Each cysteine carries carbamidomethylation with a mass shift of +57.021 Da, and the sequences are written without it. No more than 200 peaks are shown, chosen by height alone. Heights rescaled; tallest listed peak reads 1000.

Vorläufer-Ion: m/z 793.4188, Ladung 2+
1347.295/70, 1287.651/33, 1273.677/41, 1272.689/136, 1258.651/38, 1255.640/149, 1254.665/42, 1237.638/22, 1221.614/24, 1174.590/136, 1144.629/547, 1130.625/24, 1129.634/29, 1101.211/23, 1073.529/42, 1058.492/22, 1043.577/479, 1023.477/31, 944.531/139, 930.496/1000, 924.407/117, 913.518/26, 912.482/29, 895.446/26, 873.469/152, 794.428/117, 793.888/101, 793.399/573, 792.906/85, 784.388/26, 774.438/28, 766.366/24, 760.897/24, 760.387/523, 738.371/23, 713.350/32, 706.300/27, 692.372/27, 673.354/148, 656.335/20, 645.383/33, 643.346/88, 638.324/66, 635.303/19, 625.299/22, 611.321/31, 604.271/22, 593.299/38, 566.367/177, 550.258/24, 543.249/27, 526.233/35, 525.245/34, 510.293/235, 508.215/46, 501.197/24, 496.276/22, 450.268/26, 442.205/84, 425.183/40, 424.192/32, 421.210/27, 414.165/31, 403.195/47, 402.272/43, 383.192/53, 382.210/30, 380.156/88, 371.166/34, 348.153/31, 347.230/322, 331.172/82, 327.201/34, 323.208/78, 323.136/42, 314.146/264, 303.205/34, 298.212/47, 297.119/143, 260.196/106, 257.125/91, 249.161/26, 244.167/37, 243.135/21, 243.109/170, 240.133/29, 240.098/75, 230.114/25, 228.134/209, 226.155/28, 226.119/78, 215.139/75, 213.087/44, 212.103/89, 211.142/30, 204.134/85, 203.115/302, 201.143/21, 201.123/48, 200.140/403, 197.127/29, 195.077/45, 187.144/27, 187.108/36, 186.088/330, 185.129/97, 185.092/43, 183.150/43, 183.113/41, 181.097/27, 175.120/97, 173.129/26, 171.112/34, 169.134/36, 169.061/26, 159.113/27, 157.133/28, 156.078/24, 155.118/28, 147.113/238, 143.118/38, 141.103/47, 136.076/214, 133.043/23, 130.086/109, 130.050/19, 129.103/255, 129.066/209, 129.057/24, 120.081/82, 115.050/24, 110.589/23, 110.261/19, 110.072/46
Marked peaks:
ion	m/z
y1	147.113
y2	260.196
y3	347.230
y4	510.293
y5	673.354
y6	760.387
y7	873.469
y8	930.496
y9	1043.577
y10	1144.629
y11	1272.689
b2	129.066
b3	186.088
b4	314.146
b5	442.205
b6	543.249
b7	656.335
b8	713.350
y1-18	129.103
y1-17	130.086
y8-18	912.482
y11-18	1254.665
b4-17	297.119
b5-18	424.192
b5-17	425.183
b6-18	525.245
b6-17	526.233
b7-18	638.324
internal GG	115.050
internal LG-28	143.118
internal LG	171.112
internal IS-28	173.129
internal IS-18	183.113
internal TL-28	187.144
internal TL-18	197.127
internal IS	201.123
internal QT-18	212.103
internal TL	215.139
internal QT	230.114
internal GGQ	243.109
internal QQ	257.125
internal GGQQ	371.166
internal SYY	414.165
internal GISY	421.210
internal SYYS	501.197
imm. Y	136.076
First choice: AGGQQTLGISYYSLK
Estimated probability: 90%
Modified residues: none; Theoretical neutral mass: 1584.8148 Da; Matched intensity: 55%; Bond coverage: 13 of 14; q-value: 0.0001; Protein match: Dolichyl-diphosphooligosaccharide--protein glycosyltransferase subunit 1 (BJF96_g1962, A0A2J8E4Q9); Organism: Verticillium dahliae; Measured neutral mass: 1584.823 Da

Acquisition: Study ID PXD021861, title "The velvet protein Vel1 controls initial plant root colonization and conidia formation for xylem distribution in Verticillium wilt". The sample was obtained from Verticillium dahliae JR2. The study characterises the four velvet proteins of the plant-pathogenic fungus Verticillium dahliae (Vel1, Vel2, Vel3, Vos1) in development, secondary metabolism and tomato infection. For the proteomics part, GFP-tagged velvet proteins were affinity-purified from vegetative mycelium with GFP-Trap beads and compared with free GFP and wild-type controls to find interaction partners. Experimental condition: strain: JR2; material: mycelium; medium: potato dextrose medium; time: 72 h growth; extract: GFP-Trap affinity pull-down. Protein digestion was performed with trypsin. These spectra were measured on Q Exactive HF. These are deconvoluted peaks, so an ion of higher charge, the precursor included, can appear at its 1+ m/z.